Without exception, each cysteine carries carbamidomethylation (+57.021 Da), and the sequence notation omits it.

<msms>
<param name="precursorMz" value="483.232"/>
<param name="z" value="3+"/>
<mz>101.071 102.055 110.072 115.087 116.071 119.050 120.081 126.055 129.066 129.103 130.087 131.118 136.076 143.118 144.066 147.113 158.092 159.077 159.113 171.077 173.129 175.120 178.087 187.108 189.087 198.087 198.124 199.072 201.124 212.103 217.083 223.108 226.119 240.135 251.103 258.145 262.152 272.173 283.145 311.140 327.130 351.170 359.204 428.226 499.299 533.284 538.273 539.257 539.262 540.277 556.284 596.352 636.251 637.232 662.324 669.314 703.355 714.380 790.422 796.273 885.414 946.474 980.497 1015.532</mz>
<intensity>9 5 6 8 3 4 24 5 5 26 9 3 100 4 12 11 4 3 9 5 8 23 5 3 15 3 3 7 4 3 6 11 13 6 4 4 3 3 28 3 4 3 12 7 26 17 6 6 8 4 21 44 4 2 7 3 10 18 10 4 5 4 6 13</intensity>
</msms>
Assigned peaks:
mz,ion
175.120,y1 +R
533.284,y4 +PNF
662.324,y5 +E
790.422,y6 +K
1015.532,y8 +PQ
217.083,b2 +DT
158.092,y1-NH3
199.072,b2-H2O
189.087,a2
101.071,immonium Q
102.055,immonium E
120.081,immonium F
Likeliest peptide: DTSEPQKEPNFR
Estimated probability: 99%
Modifications: none
Explained intensity: 21%
Cleavages seen: 6 of 11
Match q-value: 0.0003
Species: Homo sapiens
Measured neutral mass: 1446.674 Da
Order taken from the database: D1-T2, S3-E4, P5-Q6, P9-F11

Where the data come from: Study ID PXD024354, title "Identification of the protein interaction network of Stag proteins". The material is from Homo sapiens. Recorded for this sample: strain: HCT116 RAD21-mAID-mClover OsTIR1; material: chromatin-bound protein immunoprecipitate. Proteins were proteolysed with trypsin. Acquired on Q Exactive. Fragment m/z values are singly charged equivalents where a charge could be assigned, and as recorded otherwise.